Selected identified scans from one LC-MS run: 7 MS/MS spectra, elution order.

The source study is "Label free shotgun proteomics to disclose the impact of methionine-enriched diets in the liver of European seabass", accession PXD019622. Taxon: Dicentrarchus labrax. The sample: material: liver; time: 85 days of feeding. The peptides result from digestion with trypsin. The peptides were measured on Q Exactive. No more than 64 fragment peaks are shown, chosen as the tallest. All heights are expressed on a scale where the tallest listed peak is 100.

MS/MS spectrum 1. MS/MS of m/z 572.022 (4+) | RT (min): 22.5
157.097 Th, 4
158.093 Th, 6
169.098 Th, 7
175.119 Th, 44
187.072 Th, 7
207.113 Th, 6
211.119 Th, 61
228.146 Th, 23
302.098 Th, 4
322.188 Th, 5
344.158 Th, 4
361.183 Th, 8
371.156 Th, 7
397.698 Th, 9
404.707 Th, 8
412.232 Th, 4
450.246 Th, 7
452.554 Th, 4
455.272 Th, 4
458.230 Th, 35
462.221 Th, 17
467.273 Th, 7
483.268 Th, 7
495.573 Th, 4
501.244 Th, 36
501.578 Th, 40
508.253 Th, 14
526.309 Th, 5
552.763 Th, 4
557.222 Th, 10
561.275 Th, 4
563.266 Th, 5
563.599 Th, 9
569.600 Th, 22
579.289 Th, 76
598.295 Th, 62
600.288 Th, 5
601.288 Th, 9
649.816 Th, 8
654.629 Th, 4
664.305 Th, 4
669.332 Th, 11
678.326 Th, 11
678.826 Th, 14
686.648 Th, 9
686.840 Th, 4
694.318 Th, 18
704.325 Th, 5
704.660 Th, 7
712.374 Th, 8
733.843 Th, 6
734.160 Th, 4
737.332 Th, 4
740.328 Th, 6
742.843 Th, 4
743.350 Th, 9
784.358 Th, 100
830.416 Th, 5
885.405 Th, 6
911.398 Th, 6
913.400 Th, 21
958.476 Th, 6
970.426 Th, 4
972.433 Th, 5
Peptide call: ARPSADADEGPPRRDDAFGER [almost certain, 99%]
Mods: none; Calculated mass: 2284.0581 Da; Measured neutral mass: 2284.059 Da
Explained peaks: [(175.119, "y(1)"), (361.183, "y(3)"), (508.253, "y(4)"), (579.289, "y(5)"), (694.318, "y(6)"), (561.275, "y(9)^2"), (686.840, "y(12)^2"), (458.230, "y(12)^3"), (501.244, "y(13)^3"), (563.266, "y(15)^3"), (686.648, "y(19)^3"), (228.146, "b(2)"), (412.232, "b(4)"), (483.268, "b(5)"), (598.295, "b(6)"), (669.332, "b(7)"), (784.358, "b(8)"), (913.400, "b(9)"), (970.426, "b(10)"), (569.600, "b(16)^3"), (704.325, "b(20)^3"), (158.093, "y(1)-NH3"), (344.158, "y(3)-NH3"), (552.763, "y(9)-NH3^2"), (601.288, "y(10)-NH3^2"), (649.816, "y(11)-NH3^2"), (678.326, "y(12)-NH3^2"), (742.843, "y(13)-NH3^2"), (972.433, "y(18)-NH3^2"), (211.119, "b(2)-NH3"), (455.272, "a(5)"), (885.405, "a(9)"), (187.072, "int. AD"), (302.098, "int. DAD"), (371.156, "int. PSAD"), (557.222, "int. PSADAD"), (501.578, "y(13)^3 isotope"), (563.599, "y(15)^3 isotope"), (678.826, "y(12)-NH3^2 isotope"), (704.660, "b(20)^3 isotope")]

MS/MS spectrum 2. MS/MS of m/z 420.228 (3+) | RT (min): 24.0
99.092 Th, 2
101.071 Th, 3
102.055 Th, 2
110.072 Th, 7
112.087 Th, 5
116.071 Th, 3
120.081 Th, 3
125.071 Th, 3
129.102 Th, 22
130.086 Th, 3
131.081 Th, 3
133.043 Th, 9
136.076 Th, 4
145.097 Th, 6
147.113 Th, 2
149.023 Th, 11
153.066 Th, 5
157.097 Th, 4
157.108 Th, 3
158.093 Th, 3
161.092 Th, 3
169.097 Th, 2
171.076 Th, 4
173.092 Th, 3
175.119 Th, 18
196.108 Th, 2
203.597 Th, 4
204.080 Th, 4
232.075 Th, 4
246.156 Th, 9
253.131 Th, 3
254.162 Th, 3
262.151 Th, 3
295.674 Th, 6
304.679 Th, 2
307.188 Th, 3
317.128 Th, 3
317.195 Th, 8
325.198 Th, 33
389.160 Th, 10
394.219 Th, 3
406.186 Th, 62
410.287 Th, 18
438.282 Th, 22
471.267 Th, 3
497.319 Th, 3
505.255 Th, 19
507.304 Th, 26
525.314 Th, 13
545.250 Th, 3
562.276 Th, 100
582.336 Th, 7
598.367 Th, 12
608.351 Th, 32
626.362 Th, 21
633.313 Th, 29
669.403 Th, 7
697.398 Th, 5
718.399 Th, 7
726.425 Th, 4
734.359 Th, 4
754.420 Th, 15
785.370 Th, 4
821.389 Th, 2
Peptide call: RPAISTAGVC(+57.02)AR [almost certain, 99%]
Mods: carbamidomethylation on C10; Calculated mass: 1257.6612 Da; Taxon: Dicentrarchus labrax; Measured neutral mass: 1257.662 Da
Explained peaks: [(175.119, "y(1)"), (246.156, "y(2)"), (406.186, "y(3)"), (203.597, "y(3)^2"), (505.255, "y(4)"), (253.131, "y(4)^2"), (562.276, "y(5)"), (633.313, "y(6)"), (734.359, "y(7)"), (821.389, "y(8)"), (254.162, "b(2)"), (325.198, "b(3)"), (438.282, "b(4)"), (525.314, "b(5)"), (626.362, "b(6)"), (697.398, "b(7)"), (754.420, "b(8)"), (157.108, "y(1)-H2O"), (158.093, "y(1)-NH3"), (389.160, "y(3)-NH3"), (545.250, "y(5)-NH3"), (307.188, "b(3)-H2O"), (507.304, "b(5)-H2O"), (608.351, "b(6)-H2O"), (304.679, "b(6)-H2O^2"), (410.287, "a(4)"), (497.319, "a(5)"), (598.367, "a(6)"), (669.403, "a(7)"), (726.425, "a(8)"), (129.102, "int. GV-CO"), (145.097, "int. TA-CO"), (157.097, "int. GV"), (169.097, "int. PA"), (173.092, "int. TA"), (204.080, "int. C(+57.02)A-CO"), (232.075, "int. C(+57.02)A"), (317.128, "int. GVC(+57.02)"), (112.087, "imm. R-NH3"), (133.043, "imm. C(cam)")]

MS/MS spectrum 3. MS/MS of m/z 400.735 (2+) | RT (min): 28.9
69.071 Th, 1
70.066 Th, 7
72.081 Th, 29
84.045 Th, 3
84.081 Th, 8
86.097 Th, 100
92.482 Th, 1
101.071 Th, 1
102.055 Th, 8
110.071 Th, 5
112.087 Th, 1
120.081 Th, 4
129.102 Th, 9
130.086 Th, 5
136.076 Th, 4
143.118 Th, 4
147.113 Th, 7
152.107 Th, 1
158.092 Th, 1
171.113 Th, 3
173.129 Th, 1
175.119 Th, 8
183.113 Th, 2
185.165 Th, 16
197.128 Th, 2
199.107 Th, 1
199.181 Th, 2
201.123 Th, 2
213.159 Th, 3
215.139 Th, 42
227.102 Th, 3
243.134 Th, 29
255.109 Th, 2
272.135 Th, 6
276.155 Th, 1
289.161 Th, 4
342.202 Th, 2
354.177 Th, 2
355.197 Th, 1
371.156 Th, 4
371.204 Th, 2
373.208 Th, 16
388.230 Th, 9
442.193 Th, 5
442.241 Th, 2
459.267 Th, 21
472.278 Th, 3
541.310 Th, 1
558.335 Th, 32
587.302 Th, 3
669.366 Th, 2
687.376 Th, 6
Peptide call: LEVAVNR [almost certain, 99%]
Mods: none; Calculated mass: 799.4552 Da; Taxon: Dicentrarchus labrax; Measured neutral mass: 799.455 Da
Explained peaks: [(175.119, "y(1)"), (289.161, "y(2)"), (388.230, "y(3)"), (459.267, "y(4)"), (558.335, "y(5)"), (687.376, "y(6)"), (243.134, "b(2)"), (342.202, "b(3)"), (158.092, "y(1)-NH3"), (272.135, "y(2)-NH3"), (371.204, "y(3)-NH3"), (442.241, "y(4)-NH3"), (541.310, "y(5)-NH3"), (669.366, "y(6)-H2O"), (215.139, "a(2)"), (143.118, "int. VA-CO"), (171.113, "int. VA"), (72.081, "imm. V"), (84.045, "imm. E-H2O"), (86.097, "imm. L/I"), (102.055, "imm. E"), (112.087, "imm. R-NH3")]

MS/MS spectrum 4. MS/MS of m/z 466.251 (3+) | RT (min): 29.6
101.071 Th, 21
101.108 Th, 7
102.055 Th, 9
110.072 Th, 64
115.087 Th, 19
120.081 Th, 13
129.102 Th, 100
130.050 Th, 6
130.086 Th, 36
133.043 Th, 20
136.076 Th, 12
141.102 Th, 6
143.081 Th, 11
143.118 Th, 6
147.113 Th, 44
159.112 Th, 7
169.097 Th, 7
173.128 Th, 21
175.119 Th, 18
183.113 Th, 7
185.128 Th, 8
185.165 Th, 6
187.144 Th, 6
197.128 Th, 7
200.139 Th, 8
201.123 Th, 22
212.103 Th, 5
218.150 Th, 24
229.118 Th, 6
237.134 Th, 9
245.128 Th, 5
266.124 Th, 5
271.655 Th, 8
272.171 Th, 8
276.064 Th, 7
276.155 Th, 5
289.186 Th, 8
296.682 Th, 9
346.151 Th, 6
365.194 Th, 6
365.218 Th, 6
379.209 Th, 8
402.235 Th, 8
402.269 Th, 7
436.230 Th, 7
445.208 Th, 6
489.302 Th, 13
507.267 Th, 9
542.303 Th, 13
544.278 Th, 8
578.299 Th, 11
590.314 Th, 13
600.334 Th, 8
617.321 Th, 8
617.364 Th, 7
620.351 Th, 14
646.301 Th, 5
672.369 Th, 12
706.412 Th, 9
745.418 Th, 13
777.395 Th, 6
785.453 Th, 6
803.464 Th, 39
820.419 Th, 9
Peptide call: AAVHQLC(+57.02)QSLAAK [almost certain, 99%]
Mods: carbamidomethylation on C7; Calculated mass: 1395.7293 Da; Taxon: Dicentrarchus labrax; Measured neutral mass: 1395.731 Da
Explained peaks: [(147.113, "y(1)"), (218.150, "y(2)"), (289.186, "y(3)"), (402.269, "y(4)"), (489.302, "y(5)"), (617.364, "y(6)"), (777.395, "y(7)"), (578.299, "y(10)^2"), (143.081, "b(2)"), (379.209, "b(4)"), (507.267, "b(5)"), (620.351, "b(6)"), (129.102, "y(1)-H2O"), (130.086, "y(1)-NH3"), (200.139, "y(2)-H2O"), (201.123, "y(2)-NH3"), (600.334, "y(6)-NH3"), (115.087, "a(2)"), (365.194, "int. VHQ"), (436.230, "int. AVHQ"), (101.071, "imm. Q"), (101.108, "imm. K"), (110.072, "imm. H"), (133.043, "imm. C(cam)")]
Looks chimeric with: KPFAEVIK, 2+, precursor 466.28. Ions: b(6) 672.369, y(6) 706.412, b(7) 785.453, y(7) 803.464

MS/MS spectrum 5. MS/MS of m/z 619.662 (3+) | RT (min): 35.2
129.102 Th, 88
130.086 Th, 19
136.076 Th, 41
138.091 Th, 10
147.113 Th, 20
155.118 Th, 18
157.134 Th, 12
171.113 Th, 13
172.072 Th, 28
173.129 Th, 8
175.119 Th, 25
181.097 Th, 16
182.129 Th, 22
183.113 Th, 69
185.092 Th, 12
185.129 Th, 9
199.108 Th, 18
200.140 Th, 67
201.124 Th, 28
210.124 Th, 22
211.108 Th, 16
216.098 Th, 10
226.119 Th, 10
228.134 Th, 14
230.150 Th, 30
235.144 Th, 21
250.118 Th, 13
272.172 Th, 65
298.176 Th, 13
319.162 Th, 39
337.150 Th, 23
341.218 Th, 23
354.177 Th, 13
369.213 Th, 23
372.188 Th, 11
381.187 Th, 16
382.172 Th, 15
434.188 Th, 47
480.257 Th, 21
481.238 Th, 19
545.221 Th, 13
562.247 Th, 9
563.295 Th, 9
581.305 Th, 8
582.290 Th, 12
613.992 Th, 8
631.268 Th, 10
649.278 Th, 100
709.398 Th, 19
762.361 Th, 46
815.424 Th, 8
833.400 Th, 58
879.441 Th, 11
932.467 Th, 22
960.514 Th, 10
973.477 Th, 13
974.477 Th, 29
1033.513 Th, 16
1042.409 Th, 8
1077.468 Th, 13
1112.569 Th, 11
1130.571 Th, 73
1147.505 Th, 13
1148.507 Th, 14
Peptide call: QVGNVTKPTVAISQDGDK [almost certain, 99%]
Mods: none; Calculated mass: 1855.9640 Da; Taxon: Dicentrarchus labrax; Measured neutral mass: 1855.964 Da
Explained peaks: [(147.113, "y(1)"), (319.162, "y(3)"), (434.188, "y(4)"), (562.247, "y(5)"), (649.278, "y(6)"), (762.361, "y(7)"), (833.400, "y(8)"), (932.467, "y(9)"), (1033.513, "y(10)"), (1130.571, "y(11)"), (815.424, "y(16)^2"), (228.134, "b(2)"), (129.102, "y(1)-H2O"), (130.086, "y(1)-NH3"), (545.221, "y(5)-NH3"), (631.268, "y(6)-H2O"), (1112.569, "y(11)-H2O"), (210.124, "b(2)-H2O"), (211.108, "b(2)-NH3"), (381.187, "b(4)-H2O"), (382.172, "b(4)-NH3"), (480.257, "b(5)-H2O"), (481.238, "b(5)-NH3"), (581.305, "b(6)-H2O"), (582.290, "b(6)-NH3"), (709.398, "b(7)-H2O"), (200.140, "a(2)"), (613.992, "precursor-NH3^3"), (157.134, "int. AI-CO"), (171.113, "int. VA"), (172.072, "int. GN"), (173.129, "int. VT-CO"), (181.097, "int. PT-H2O"), (183.113, "int. VT-H2O"), (185.129, "int. AI"), (199.108, "int. PT"), (201.124, "int. VT"), (216.098, "int. SQ"), (230.150, "int. TK"), (298.176, "int. PTV"), (369.213, "int. PTVA"), (372.188, "int. GNVT")]

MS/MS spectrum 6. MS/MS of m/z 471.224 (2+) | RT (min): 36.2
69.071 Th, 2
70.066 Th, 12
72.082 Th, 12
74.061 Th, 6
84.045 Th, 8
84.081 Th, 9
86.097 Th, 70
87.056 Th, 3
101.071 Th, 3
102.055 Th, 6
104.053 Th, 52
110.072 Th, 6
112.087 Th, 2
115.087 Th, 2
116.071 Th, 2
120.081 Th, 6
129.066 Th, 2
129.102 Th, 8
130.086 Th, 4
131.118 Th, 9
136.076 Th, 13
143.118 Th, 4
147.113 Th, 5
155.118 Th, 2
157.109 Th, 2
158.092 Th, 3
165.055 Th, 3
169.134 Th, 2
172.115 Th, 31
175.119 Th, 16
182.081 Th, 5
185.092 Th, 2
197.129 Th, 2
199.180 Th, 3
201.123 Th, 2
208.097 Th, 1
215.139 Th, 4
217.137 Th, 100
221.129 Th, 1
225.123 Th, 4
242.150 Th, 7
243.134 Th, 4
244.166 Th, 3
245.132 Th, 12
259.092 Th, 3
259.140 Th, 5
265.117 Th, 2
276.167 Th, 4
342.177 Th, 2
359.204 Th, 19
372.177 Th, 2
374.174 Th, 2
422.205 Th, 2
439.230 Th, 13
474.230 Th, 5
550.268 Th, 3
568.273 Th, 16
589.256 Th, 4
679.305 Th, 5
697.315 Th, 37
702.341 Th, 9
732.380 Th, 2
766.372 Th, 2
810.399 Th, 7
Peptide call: MLEEYTR [almost certain, 99%]
Mods: none; Calculated mass: 940.4324 Da; Taxon: Dicentrarchus labrax; Measured neutral mass: 940.433 Da
Explained peaks: [(175.119, "y(1)"), (276.167, "y(2)"), (439.230, "y(3)"), (568.273, "y(4)"), (697.315, "y(5)"), (810.399, "y(6)"), (245.132, "b(2)"), (374.174, "b(3)"), (157.109, "y(1)-H2O"), (158.092, "y(1)-NH3"), (259.140, "y(2)-NH3"), (422.205, "y(3)-NH3"), (550.268, "y(4)-H2O"), (679.305, "y(5)-H2O"), (217.137, "a(2)"), (215.139, "int. LE-CO"), (225.123, "int. LE-H2O"), (243.134, "int. LE"), (259.092, "int. EE"), (265.117, "int. YT"), (372.177, "int. LEE"), (74.061, "imm. T"), (84.045, "imm. E-H2O"), (86.097, "imm. L/I"), (102.055, "imm. E"), (104.053, "imm. M"), (112.087, "imm. R-NH3"), (136.076, "imm. Y")]

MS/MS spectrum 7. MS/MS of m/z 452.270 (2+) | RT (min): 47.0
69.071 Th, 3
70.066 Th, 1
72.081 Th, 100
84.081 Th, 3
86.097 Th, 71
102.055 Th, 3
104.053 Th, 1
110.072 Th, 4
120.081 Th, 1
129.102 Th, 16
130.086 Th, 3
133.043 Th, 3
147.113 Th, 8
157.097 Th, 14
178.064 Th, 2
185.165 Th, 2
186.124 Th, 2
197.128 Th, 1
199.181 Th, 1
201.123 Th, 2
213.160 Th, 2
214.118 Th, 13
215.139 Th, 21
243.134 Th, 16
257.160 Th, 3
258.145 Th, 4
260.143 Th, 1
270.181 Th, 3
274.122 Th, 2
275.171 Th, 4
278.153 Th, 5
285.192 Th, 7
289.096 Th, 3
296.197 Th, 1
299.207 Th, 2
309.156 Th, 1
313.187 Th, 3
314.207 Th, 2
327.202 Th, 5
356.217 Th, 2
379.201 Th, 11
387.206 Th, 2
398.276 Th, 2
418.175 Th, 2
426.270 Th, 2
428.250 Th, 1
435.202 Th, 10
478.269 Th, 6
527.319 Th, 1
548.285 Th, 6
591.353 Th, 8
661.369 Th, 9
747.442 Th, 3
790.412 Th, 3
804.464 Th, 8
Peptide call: VGGVIVTMK [almost certain, 99%]
Mods: none; Calculated mass: 902.5259 Da; Taxon: Dicentrarchus labrax; Measured neutral mass: 902.525 Da
Explained peaks: [(147.113, "y(1)"), (278.153, "y(2)"), (379.201, "y(3)"), (478.269, "y(4)"), (591.353, "y(5)"), (747.442, "y(7)"), (804.464, "y(8)"), (157.097, "b(2)"), (214.118, "b(3)"), (313.187, "b(4)"), (426.270, "b(5)"), (130.086, "y(1)-NH3"), (260.143, "y(2)-H2O"), (129.102, "a(2)"), (186.124, "a(3)"), (285.192, "a(4)"), (398.276, "a(5)"), (185.165, "int. VI-CO"), (201.123, "int. VT"), (213.160, "int. VI"), (270.181, "int. GVI"), (296.197, "int. IVT-H2O"), (314.207, "int. IVT"), (327.202, "int. GGVI"), (72.081, "imm. V"), (84.081, "imm. K-NH3"), (86.097, "imm. L/I"), (104.053, "imm. M")]